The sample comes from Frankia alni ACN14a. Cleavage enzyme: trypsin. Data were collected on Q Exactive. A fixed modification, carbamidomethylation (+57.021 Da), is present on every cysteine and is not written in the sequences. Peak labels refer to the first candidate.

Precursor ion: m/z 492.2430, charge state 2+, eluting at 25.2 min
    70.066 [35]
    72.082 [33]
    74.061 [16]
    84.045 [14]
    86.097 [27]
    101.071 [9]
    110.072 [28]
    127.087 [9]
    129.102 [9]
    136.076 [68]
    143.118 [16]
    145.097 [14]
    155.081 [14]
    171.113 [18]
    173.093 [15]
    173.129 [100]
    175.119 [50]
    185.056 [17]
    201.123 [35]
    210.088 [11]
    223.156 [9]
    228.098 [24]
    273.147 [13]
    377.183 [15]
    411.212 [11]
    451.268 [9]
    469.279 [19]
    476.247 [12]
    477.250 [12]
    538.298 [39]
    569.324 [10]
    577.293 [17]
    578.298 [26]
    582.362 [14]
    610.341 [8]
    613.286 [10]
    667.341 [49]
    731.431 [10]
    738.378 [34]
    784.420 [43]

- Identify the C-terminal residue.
  R, arginine.

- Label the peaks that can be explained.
  - y(1), 175.119
- y(3), 451.268
- y(4), 538.298
- y(5), 667.341
- y(6), 738.378
- y(7)-18^2, 411.212
- b(3)-18, 228.098
- immonium T, 74.061
- immonium E-18, 84.045
- immonium L/I, 86.097
- immonium Y, 136.076

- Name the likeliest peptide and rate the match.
    GSTAESYLR	0.99

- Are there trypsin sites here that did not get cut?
  Missed sites: 0.

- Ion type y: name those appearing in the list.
  y1, y3, y4, y5 and y6.